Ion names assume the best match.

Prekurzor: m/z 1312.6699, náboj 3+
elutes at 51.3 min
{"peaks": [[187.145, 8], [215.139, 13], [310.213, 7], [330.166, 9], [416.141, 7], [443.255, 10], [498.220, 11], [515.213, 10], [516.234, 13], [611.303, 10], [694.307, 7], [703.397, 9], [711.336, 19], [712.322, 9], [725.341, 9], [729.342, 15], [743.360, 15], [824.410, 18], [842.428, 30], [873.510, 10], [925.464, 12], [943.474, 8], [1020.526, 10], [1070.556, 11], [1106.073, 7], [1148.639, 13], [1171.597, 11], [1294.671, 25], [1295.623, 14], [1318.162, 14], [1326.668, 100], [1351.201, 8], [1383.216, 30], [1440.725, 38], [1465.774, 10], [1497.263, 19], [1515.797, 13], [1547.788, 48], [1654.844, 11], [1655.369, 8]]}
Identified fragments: y3^2+ 187.15, y6 703.40, y8 873.51, y10 1148.64, y18^2+ 1070.56, y19^2+ 1106.07, y23^2+ 1326.67, y24^2+ 1383.22, y25^2+ 1440.73, y26^2+ 1497.26, y27^2+ 1547.79, b2 215.14, b4 443.26, b7 743.36, b8 842.43, b9 943.47, b11 1171.60, y23-64^2+ 1294.67, y23-17^2+ 1318.16, y27-64^2+ 1515.80, b3-18 310.21, b6-18 611.30, b7-18 725.34, b8-18 824.41, b9-18 925.46, internal TID 330.17, internal DGEN 416.14
Sequences that fit: {"ITIDGENVTLDLPENTAFMQNLQMVKM(+15.99)GISNELIK": "good"}
Mods: oxidation on M27; Elemental formula: C170H283N43O57S3; Precursor error: +3.8 ppm; Intensity explained: 78%; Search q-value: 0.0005; Measured neutral mass: 3934.988 Da; Residues whose order the peaks leave open: I1-T2, I3-D4, G5-N7, P13-T16, F18-V25, K26-M27, G28-I29, S30-E32, L33-K35

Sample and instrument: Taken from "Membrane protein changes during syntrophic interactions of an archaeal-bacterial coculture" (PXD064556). Species listed for the study: Nitratidesulfovibrio vulgaris str. Hildenborough and Methanococcus maripaludis S2. Sample details: treatment: monoculture; material: whole cells; medium: CCMA medium, anaerobic, 37 °C; time: stationary phase. The proteins had been digested by trypsin. The fragmentation method was HCD, and the measurements were made on Orbitrap Exploris 480.